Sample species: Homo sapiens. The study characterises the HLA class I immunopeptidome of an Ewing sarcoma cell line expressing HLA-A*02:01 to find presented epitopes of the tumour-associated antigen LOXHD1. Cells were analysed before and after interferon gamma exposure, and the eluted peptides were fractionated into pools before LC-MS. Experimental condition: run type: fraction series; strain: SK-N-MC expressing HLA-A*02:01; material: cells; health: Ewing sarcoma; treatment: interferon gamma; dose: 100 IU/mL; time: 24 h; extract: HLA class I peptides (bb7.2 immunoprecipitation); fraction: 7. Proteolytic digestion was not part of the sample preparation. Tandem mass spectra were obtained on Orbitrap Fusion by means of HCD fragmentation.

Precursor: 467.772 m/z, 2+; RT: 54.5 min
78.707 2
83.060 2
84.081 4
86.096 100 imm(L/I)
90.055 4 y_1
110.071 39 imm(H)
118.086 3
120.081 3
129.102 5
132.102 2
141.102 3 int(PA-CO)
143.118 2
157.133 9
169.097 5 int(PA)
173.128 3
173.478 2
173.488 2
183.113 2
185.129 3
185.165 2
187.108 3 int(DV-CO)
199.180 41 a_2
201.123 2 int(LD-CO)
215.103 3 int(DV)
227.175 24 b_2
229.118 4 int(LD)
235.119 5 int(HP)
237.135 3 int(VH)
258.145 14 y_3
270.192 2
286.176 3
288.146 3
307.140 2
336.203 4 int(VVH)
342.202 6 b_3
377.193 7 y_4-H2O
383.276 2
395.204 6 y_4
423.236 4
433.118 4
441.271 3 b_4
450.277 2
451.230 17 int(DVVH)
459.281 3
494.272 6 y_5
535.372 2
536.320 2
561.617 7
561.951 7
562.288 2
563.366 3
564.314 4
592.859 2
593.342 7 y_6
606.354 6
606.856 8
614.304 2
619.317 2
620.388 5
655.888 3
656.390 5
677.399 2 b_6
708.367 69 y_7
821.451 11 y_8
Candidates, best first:
1. LLDVVHPAA: near certain, 99%
Modifications: none | Formula: C43H71N11O12 | Calculated monoisotopic mass: 933.5284 Da | Matched intensity: 75% | Bonds covered: 7 of 8 | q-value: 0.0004 | Taxon: Homo sapiens | Neutral mass: 933.529 Da | Order not shown by the fragments: P7-A8